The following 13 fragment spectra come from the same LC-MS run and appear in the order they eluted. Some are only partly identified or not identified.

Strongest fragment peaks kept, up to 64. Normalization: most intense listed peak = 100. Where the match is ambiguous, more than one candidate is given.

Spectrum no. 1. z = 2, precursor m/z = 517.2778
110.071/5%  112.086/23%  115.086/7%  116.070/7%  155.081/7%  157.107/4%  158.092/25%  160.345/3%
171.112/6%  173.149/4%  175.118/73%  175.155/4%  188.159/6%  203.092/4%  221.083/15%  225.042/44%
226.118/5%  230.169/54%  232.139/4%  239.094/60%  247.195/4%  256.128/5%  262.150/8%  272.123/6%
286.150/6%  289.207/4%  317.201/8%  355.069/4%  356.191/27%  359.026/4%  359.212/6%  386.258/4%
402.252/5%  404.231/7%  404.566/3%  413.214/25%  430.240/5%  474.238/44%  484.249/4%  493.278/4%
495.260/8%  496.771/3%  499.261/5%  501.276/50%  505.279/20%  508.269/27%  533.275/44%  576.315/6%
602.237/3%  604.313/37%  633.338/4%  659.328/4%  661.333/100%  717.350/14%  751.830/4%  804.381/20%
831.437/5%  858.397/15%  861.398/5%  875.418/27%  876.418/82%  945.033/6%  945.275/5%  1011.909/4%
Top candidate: (tmt)-SSEAGPTR (confidence 98%)
Bond coverage: 6 of 7
Fragment matches:
- imm(R-NH3), 112.086
- internal GP, 155.081
- y1-H2O, 157.107
- y1-NH3, 158.092
- y1, 175.118
- internal AGP, 226.118
- tag ion, 230.169
- internal GPT, 256.128
- a1, 289.207
- b1, 317.201
- y3-NH3, 356.191
- b2, 404.231
- y4-NH3, 413.214
- y4, 430.240
- y5-NH3, 484.249
- y5, 501.276
- a3, 505.279
- precursor-H2O++, 508.269
- b3, 533.275
- a4, 576.315
- b4, 604.313
- a5, 633.338
- b5, 661.333
- y7, 717.350

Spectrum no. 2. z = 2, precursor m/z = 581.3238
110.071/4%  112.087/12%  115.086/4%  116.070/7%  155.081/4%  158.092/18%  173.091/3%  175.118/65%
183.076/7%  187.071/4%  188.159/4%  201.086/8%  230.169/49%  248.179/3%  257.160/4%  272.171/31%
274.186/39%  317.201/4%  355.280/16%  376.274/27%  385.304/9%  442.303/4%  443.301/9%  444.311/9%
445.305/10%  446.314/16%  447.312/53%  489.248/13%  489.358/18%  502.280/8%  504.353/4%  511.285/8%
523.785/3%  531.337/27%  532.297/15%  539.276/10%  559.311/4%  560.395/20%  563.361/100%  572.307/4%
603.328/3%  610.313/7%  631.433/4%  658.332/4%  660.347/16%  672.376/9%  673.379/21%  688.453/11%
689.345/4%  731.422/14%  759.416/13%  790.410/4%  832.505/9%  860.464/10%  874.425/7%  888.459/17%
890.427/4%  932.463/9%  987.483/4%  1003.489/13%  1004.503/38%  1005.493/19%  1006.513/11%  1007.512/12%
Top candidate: (tmt)-GTNTGVEVR (confidence 85%)
Bond coverage: 6 of 8
Fragment matches:
- imm(R-NH3), 112.087
- y1-NH3, 158.092
- y1, 175.118
- tag ion, 230.169
- y2-NH3, 257.160
- y2, 274.186
- b3, 502.280
- b4, 603.328
- b5, 660.347
- a6, 731.422
- b6, 759.416
- a7, 860.464
- b7, 888.459

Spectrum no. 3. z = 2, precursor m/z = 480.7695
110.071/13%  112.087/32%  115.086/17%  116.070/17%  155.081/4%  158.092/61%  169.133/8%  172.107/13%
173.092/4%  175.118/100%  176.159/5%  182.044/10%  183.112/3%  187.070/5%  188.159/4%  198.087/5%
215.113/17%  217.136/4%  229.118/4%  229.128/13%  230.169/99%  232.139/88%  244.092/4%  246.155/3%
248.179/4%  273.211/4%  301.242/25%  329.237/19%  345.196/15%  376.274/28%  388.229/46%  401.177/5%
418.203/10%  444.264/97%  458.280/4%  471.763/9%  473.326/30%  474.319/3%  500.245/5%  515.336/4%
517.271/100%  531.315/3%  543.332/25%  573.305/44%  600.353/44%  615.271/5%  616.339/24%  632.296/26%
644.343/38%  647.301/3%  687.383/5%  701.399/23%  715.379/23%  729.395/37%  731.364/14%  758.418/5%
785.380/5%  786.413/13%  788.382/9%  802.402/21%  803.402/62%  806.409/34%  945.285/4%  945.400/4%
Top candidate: (tmt)-VDVGEGR (confidence 95%)
Bond coverage: 6 of 6
Fragment matches:
- imm(R-NH3), 112.087
- y1-NH3, 158.092
- y1, 175.118
- internal GE, 187.070
- y2-NH3, 215.113
- tag ion, 230.169
- y2, 232.139
- internal GEG, 244.092
- a1, 301.242
- b1, 329.237
- y4-NH3, 401.177
- y4, 418.203
- b2, 444.264
- precursor-H2O++, 471.763
- y5-NH3, 500.245
- a3, 515.336
- y5, 517.271
- b3, 543.332
- b4, 600.353
- y6-NH3, 615.271
- y6, 632.296
- a5, 701.399
- b5, 729.395
- a6, 758.418
- b6, 786.413

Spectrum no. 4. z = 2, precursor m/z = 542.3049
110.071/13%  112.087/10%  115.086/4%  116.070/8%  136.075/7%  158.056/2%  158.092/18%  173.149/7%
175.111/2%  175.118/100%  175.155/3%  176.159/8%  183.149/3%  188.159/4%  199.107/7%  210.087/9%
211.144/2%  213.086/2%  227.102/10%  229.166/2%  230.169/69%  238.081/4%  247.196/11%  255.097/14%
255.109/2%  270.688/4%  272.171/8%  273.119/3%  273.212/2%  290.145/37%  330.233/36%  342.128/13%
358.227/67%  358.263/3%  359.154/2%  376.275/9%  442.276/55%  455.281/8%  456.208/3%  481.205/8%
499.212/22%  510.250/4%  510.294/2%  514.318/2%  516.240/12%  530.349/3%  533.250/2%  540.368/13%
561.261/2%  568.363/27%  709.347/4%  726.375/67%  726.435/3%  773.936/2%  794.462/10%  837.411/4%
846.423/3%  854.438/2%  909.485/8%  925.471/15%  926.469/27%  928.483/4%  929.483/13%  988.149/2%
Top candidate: (tmt)-QPLPEDR (confidence 90%)
Bond coverage: 5 of 6
Fragment matches:
- imm(R-NH3), 112.087
- y1-NH3, 158.092
- y1, 175.118
- internal PL-CO, 183.149
- internal PE-CO, 199.107
- internal PL, 211.144
- internal PE, 227.102
- tag ion, 230.169
- y2-NH3, 273.119
- y2, 290.145
- a1, 330.233
- internal PED, 342.128
- b1, 358.227
- b2, 455.281
- y4-NH3, 499.212
- y4, 516.240
- a3, 540.368
- b3, 568.363
- y6-NH3, 709.347
- y6, 726.375
- b5, 794.462
- b6, 909.485

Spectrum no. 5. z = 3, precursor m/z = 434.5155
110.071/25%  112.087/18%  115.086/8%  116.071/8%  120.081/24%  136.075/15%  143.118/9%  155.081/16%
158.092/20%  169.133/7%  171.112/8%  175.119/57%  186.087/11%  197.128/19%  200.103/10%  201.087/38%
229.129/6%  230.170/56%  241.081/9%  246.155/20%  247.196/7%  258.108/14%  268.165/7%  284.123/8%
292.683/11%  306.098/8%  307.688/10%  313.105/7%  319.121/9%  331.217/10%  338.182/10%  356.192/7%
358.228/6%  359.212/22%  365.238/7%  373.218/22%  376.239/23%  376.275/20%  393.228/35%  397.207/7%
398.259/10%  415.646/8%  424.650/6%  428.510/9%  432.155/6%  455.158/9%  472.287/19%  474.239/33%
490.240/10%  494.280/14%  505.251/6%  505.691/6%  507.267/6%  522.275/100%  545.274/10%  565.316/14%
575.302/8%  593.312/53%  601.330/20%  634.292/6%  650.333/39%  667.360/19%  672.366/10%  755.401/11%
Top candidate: unassigned

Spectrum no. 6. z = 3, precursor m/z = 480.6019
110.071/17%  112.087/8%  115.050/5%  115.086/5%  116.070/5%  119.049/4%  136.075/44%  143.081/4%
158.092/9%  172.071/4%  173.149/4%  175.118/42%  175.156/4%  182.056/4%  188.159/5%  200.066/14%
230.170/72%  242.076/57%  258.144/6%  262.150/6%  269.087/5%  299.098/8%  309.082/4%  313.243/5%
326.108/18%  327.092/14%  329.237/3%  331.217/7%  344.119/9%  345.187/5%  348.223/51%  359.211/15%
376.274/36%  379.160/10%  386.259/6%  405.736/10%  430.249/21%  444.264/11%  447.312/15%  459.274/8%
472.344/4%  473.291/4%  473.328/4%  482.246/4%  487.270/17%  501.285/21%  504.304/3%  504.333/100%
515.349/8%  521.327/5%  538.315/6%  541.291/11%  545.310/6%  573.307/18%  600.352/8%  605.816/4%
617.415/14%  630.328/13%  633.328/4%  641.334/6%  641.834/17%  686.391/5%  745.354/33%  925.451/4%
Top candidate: (tmt)-EAAEDYK(tmt)R (confidence 99%)
Bond coverage: 6 of 7
Fragment matches:
- imm(R-NH3), 112.087
- imm(Y), 136.075
- y1-NH3, 158.092
- y1, 175.118
- tag ion, 230.170
- a1, 331.217
- y3++, 348.223
- b1, 359.211
- y4++, 405.736
- b2, 430.249
- a3, 473.291
- b3, 501.285
- y2-NH3, 515.349
- y7++, 541.291
- b4, 630.328
- b5, 745.354

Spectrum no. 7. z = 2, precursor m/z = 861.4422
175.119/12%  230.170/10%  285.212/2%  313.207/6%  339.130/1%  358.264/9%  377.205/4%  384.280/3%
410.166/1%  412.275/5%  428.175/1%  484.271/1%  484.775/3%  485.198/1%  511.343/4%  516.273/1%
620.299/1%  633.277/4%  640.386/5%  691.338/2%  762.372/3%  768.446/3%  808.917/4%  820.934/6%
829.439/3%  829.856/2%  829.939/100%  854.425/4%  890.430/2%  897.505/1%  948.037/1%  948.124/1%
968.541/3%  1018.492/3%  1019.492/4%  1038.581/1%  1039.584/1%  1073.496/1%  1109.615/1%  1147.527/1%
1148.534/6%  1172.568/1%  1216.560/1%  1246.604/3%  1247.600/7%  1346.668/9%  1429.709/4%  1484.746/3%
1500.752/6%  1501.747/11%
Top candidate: (tmt)-M(ox)VVEQQAAASSAER (confidence 90%)
Bond coverage: 9 of 13
Fragment matches:
- y1, 175.119
- tag ion, 230.170
- b1, 377.205
- b2-CH4SO, 412.275
- b3-CH4SO, 511.343
- y6, 620.299
- b4-CH4SO, 640.386
- y7, 691.338
- y8, 762.372
- b5-CH4SO, 768.446
- precursor-CH4SO++, 829.439
- y9, 890.430
- y10, 1018.492
- b8-CH4SO, 1038.581
- b8-CH4SO isotope, 1039.584
- b9-CH4SO, 1109.615
- y11, 1147.527
- y12, 1246.604

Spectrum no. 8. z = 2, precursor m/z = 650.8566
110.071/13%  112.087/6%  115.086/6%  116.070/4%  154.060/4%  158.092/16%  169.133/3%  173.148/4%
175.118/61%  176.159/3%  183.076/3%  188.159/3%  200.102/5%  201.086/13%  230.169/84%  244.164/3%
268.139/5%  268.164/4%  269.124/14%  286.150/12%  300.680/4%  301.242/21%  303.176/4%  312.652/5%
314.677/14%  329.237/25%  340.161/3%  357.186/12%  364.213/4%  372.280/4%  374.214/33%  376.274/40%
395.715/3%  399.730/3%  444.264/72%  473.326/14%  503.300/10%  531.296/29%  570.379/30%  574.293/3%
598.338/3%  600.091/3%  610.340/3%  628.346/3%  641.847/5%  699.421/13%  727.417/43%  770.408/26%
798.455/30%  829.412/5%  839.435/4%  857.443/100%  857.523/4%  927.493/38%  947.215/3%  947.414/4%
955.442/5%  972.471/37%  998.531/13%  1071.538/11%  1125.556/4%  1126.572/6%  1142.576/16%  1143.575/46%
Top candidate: (tmt)-VDSPVAEAQR (confidence 99%)
Bond coverage: 9 of 9
Fragment matches:
- imm(R-NH3), 112.087
- y1-NH3, 158.092
- y1, 175.118
- internal AE-H2O, 183.076
- internal AQ, 200.102
- internal AE, 201.086
- tag ion, 230.169
- internal PVA, 268.164
- y2-NH3, 286.150
- a1, 301.242
- y2, 303.176
- b1, 329.237
- y3-NH3, 357.186
- y3, 374.214
- b2, 444.264
- a3, 503.300
- b3, 531.296
- y5, 574.293
- b4-H2O, 610.340
- b4, 628.346
- precursor-H2O++, 641.847
- a5, 699.421
- b5, 727.417
- y7, 770.408
- b6, 798.455
- y8-H2O, 839.435
- y8, 857.443
- b7, 927.493
- y9-NH3, 955.442
- y9, 972.471
- b8, 998.531

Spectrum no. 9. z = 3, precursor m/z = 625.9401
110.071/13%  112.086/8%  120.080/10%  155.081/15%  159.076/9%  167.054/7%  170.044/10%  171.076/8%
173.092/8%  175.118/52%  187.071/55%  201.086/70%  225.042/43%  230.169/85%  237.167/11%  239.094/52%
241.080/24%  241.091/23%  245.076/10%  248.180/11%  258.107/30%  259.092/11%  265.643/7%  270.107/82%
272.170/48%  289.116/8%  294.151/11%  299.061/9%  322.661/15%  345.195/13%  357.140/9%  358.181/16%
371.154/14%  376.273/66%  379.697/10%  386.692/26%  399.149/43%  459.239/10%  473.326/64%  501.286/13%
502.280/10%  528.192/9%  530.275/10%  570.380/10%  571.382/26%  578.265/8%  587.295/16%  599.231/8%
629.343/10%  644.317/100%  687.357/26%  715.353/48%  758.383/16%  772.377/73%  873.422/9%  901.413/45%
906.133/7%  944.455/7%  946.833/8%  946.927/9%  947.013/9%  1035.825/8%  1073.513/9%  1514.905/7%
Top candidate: (tmt)-DGGAGGAGEAEASPGDEEA (confidence 90%)
Bond coverage: 8 of 18
Fragment matches:
- y2-H2O, 201.086
- tag ion, 230.169
- internal AGE, 258.107
- internal PGD, 270.107
- b1, 345.195
- internal SPGD, 357.140
- internal PGDE, 399.149
- b3, 459.239
- a4, 502.280
- internal PGDEE, 528.192
- b4, 530.275
- b5, 587.295
- y6-H2O, 599.231
- b6, 644.317
- a7, 687.357
- b7, 715.353
- b8, 772.377
- a9, 873.422
- b9, 901.413

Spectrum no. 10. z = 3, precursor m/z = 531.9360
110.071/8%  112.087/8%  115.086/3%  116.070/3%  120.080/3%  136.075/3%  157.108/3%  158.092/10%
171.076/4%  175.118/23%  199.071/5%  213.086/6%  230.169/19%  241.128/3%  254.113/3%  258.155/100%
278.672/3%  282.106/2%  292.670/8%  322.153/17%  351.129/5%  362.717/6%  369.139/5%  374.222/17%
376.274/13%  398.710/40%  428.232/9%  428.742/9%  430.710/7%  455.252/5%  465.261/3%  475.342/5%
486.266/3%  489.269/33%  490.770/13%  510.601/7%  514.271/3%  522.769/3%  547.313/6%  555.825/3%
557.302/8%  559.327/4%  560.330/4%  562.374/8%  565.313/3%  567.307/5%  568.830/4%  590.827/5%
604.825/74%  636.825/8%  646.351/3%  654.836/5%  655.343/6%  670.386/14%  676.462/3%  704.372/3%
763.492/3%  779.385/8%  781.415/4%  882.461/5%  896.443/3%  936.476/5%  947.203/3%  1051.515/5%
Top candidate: (tmt)-M(ox)DRPDLAIDM(ox)R (confidence 90%)
Bond coverage: 4 of 10
Fragment matches:
- imm(R-NH3), 112.087
- y1-H2O, 157.108
- y1-NH3, 158.092
- y1, 175.118
- tag ion, 230.169
- y2-CH4SO, 258.155
- y2, 322.153
- b2-CH4SO, 428.232
- b5++, 430.710
- y4-CH4SO, 486.266
- precursor-CH4SO+++, 510.601
- b7++, 522.769
- y5-CH4SO, 557.302
- b9++, 636.825
- y6-CH4SO, 670.386
- y8-CH4SO, 882.461

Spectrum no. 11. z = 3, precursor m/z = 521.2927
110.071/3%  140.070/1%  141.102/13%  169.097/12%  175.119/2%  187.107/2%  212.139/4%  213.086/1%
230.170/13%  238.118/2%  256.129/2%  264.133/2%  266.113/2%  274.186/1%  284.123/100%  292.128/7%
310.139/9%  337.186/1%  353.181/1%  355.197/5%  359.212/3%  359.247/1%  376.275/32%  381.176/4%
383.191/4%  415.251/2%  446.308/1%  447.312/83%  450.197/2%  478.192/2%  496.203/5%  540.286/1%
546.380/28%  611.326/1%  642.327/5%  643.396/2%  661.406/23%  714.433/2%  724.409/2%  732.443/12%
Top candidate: (tmt)-EPEGPVLAHEVR (confidence 90%)
Bond coverage: 7 of 11
Fragment matches:
- imm(H), 110.071
- y1, 175.119
- tag ion, 230.170
- y2, 274.186
- b1, 359.212
- y4, 540.286
- y5, 611.326
- b4, 642.327
- y6, 724.409

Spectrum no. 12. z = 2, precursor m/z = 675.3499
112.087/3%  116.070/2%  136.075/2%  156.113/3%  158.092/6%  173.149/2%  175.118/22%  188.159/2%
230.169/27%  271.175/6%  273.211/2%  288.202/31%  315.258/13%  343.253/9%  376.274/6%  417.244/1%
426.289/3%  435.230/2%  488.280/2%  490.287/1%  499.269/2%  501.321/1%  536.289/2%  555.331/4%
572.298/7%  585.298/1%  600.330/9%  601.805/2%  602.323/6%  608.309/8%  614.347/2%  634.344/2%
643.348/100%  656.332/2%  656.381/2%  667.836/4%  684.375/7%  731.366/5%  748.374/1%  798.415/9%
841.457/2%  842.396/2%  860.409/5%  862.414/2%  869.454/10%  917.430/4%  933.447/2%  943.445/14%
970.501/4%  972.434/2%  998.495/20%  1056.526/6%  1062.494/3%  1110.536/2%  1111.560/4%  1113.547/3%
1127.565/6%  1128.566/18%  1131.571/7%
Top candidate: (tmt)-LM(ox)EENAELR (confidence 99%)
Bond coverage: 8 of 8
Fragment matches:
- imm(R-NH3), 112.087
- y1-NH3, 158.092
- y1, 175.118
- tag ion, 230.169
- y2-NH3, 271.175
- y2, 288.202
- a1, 315.258
- b1, 343.253
- y3, 417.244
- b2-CH4SO, 426.289
- y4, 488.280
- b2, 490.287
- b3-CH4SO, 555.331
- y5-NH3, 585.298
- y5, 602.323
- precursor-CH4SO++, 643.348
- b4-CH4SO, 684.375
- y6, 731.366
- b4, 748.374
- b5-CH4SO, 798.415
- y7-H2O, 842.396
- y7, 860.409
- b5, 862.414
- b6-CH4SO, 869.454
- b6, 933.447
- y8-CH4SO, 943.445
- b7-CH4SO, 998.495
- b7, 1062.494

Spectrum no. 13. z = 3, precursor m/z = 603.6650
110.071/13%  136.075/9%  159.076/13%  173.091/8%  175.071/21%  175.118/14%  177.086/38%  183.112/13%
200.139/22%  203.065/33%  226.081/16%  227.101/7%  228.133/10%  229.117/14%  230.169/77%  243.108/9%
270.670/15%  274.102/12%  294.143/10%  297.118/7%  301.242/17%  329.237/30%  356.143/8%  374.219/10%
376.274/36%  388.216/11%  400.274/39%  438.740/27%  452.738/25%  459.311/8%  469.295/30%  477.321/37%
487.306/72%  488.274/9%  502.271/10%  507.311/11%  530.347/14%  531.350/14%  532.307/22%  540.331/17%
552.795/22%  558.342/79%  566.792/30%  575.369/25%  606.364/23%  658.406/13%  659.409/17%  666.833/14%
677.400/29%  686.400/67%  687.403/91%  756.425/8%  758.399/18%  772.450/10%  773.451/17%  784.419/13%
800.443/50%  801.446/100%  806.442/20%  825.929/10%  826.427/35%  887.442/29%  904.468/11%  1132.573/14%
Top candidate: (tmt)-YRPEEVEAETK(tmt) (confidence 99%)
Bond coverage: 7 of 10
Fragment matches:
- imm(Y), 136.075
- tag ion, 230.169
- internal PEE, 356.143
- y1, 376.274
- b4++, 388.216
- b5++, 452.738
- y2-H2O, 459.311
- y2, 477.321
- b6++, 502.271
- b2-NH3, 532.307
- b7++, 566.792
- y3, 606.364
- b9++, 666.833
- y4, 677.400
- b4-NH3, 758.399
- y5, 806.442
- b5-NH3, 887.442
- b5, 904.468
- b7, 1132.573

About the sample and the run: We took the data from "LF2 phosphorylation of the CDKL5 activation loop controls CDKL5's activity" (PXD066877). Species sampled: Chlamydomonas reinhardtii. Recorded for this sample: method: TMT 6-plex, Q Exactive Plus. For digestion, trypsin was used. Fragmented using HCD.